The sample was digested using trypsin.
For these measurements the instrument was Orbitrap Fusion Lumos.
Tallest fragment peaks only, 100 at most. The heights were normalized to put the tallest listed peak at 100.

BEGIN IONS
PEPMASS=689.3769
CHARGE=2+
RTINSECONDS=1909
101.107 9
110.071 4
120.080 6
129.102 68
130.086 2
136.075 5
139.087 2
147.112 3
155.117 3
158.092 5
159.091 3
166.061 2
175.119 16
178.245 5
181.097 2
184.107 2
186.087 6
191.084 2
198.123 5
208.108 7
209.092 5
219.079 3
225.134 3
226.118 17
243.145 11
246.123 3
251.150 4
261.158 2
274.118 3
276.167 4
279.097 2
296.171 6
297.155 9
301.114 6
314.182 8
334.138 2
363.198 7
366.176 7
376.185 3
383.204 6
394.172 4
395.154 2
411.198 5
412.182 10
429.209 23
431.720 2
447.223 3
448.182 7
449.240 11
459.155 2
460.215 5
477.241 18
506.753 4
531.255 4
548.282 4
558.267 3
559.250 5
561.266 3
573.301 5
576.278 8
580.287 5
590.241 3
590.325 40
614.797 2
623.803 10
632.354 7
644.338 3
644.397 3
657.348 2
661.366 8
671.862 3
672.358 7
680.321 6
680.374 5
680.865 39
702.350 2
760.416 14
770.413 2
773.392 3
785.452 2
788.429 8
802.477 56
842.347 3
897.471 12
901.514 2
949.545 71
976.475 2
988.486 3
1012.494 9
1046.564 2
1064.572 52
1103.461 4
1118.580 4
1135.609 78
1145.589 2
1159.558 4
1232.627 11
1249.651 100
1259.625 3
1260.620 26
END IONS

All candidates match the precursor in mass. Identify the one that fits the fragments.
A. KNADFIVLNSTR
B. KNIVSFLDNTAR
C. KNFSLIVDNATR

Option A.

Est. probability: 0.99
Identified fragments: 101.107 a1, 120.080 immonium F, 158.092 y1-NH3, 175.119 y1, 186.087 internal NA, 225.134 b2-H2O, 226.118 b2-NH3, 243.145 b2, 261.158 internal FI, 276.167 y2, 296.171 b3-H2O, 297.155 b3-NH3, 301.114 internal NAD, 314.182 b3, 334.138 internal ADF, 363.198 y3, 376.185 internal DFI, 411.198 b4-H2O, 412.182 b4-NH3, 429.209 b4, 447.223 internal ADFI, 448.182 internal NADF, 460.215 y4-NH3, 477.241 y4, 548.282 a5, 558.267 b5-H2O, 559.250 b5-NH3, 573.301 y5-NH3, 576.278 b5, 590.325 y5, 680.374 precursor-H2O++, 680.865 precursor-NH3++, 770.413 b7-H2O, 785.452 y7-NH3, 788.429 b7, 802.477 y7, 901.514 b8, 949.545 y8, 1046.564 y9-H2O, 1064.572 y9, 1118.580 y10-NH3, 1135.609 y10, 1232.627 y11-NH3, 1249.651 y11